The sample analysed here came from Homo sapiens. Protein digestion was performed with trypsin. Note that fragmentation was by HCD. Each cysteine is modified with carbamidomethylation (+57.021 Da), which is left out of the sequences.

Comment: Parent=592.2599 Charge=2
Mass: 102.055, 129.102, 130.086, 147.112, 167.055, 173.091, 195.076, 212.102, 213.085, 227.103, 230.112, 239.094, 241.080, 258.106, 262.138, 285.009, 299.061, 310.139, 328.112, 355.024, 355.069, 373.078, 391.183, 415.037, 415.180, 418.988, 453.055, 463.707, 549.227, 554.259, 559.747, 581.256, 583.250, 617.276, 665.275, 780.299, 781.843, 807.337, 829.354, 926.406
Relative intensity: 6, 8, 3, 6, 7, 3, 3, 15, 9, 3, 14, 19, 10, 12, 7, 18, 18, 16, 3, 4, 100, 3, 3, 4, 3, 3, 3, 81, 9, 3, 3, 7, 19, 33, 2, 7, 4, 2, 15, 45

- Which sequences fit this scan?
  QEPPDPEEDK (prob. 99%)

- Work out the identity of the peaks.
  102.055 [E immonium], 129.102 [y(1)-H2O], 130.086 [y(1)-NH3], 147.112 [y(1)], 213.085 [PD internal], 227.103 [EP internal], 230.112 [a(2)], 241.080 [b(2)-NH3], 258.106 [b(2)], 262.138 [y(2)], 310.139 [PPD internal], 391.183 [y(3)], 415.180 [y(7)^2], 463.707 [y(8)^2], 549.227 [b(5)-H2O], 583.250 [parent-H2O^2], 617.276 [y(5)], 665.275 [PPDPEE internal], 829.354 [y(7)], 926.406 [y(8)]

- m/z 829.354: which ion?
  Peak m/z 829.354 -> y(7): the last 7 residues (PDPEEDK), charge 1+.

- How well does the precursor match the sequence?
  The error is +1.0 ppm relative to the theoretical m/z of 592.2593.